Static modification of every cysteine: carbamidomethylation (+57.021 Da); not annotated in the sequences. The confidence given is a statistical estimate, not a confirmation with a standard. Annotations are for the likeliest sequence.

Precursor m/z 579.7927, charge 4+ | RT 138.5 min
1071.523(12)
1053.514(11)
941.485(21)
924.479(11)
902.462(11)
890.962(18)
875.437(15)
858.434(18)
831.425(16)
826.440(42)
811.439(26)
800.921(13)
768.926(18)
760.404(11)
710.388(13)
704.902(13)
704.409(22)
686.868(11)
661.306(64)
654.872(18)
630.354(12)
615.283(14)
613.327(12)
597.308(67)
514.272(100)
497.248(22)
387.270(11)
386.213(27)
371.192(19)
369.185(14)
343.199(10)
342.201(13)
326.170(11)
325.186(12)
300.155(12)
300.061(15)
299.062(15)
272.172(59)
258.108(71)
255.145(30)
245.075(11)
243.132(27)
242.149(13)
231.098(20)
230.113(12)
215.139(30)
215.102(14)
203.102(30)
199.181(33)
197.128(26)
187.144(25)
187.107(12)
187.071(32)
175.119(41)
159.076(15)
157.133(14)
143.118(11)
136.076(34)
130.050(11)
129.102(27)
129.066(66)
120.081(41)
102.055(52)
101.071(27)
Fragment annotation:
mz,ion
175.119,y1
272.172,y2
386.213,y3
514.272,y4
661.306,y5
875.437,y7
686.868,y11++
800.921,y13++
858.434,y14++
129.066,b2
258.108,b3
371.192,b4
615.283,b11++
1071.523,b19++
255.145,y2-NH3
369.185,y3-NH3
497.248,y4-NH3
597.308,y5-CH4SO
710.388,y6-CH4SO
811.439,y7-CH4SO
654.872,y11-CH4SO++
768.926,y13-CH4SO++
826.440,y14-CH4SO++
101.071,a2
230.113,a3
343.199,a4
159.076,int GE-CO
187.071,int GE
187.144,int LT-CO
197.128,int LT-H2O
203.102,int TE-CO
215.139,int LT
231.098,int TE
243.132,int EL
245.075,int ED
300.155,int GEL
102.055,immonium E
Rank 1: AGELTEDEVERVITIM[+15.9949]QNPR
Est. probability: 99%
Next best: -
Mass error: -0.4 ppm; Matched intensity: 71%

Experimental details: This sample is of Homo sapiens origin. Recorded for this sample: material: primary fibroblasts; treatment: untreated control; extract: nuclear protein fraction; method: LC-MS/MS Q Exactive, data-dependent, label-free. Proteolytic enzyme: trypsin. The data were collected using HCD fragmentation.